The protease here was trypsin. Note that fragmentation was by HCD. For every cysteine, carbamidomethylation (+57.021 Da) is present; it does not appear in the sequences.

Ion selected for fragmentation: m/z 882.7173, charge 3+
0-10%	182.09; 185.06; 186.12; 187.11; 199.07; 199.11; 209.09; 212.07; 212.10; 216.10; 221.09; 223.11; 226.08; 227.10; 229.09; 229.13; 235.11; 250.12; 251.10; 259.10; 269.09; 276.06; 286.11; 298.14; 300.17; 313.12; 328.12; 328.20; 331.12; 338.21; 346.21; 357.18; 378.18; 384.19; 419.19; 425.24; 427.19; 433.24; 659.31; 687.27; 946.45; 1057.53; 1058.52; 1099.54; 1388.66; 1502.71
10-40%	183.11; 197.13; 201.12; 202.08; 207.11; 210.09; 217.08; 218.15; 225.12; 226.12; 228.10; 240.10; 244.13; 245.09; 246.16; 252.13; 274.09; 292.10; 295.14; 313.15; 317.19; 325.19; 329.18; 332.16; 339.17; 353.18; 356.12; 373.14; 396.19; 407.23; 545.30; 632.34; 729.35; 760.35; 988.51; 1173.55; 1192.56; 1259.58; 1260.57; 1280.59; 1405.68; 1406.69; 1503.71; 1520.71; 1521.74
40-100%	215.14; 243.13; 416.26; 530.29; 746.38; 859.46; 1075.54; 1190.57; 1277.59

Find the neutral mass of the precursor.
Computed: 2645.130 Da. Method: (m/z − 1.00728) × 3.

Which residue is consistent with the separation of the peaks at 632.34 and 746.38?
Spacing 114.04 -> asparagine (N), residue mass 114.04.

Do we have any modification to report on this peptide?
Yes, it is modified: oxidation on M3.

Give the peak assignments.
y2 246.16
y3 317.19
y4 416.26
y5 545.30
y6 632.34
y7 746.38
y8 859.46
y9 988.51
y10 1075.54
y11 1190.57
y12 1277.59
y13 1405.68
y14 1520.71
b3 292.10
y2-NH3 229.13
y3-NH3 300.17
y7-NH3 729.35
y10-H2O 1057.53
y10-NH3 1058.52
y11-NH3 1173.55
y12-H2O 1259.58
y12-NH3 1260.57
y13-NH3 1388.66
y14-H2O 1502.71
b3-CH4SO 228.10
b3-H2O 274.09
b5-CH4SO 396.19
SE-H2O internal 199.07
NS internal 202.08
AY-CO internal 207.11
EL-CO internal 215.14
SE internal 217.08
YS-CO internal 223.11
EL-H2O internal 225.12
NN internal 229.09
AY internal 235.11
EL internal 243.13
DK internal 244.13
M[Oxidation]P internal 245.09
YS internal 251.10
SGN internal 259.10
GNN internal 286.11
NSE-H2O internal 313.12
NSE internal 331.12
PAY internal 332.16
ELN-H2O internal 339.17
ELN internal 357.18
SGNN internal 373.14
PAYS internal 419.19
y13 13C 1406.69

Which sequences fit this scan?
GSM[Oxidation]PAYSGNNMDKSDSELNSEVAAR
Confidence: 99%
Could also be: none found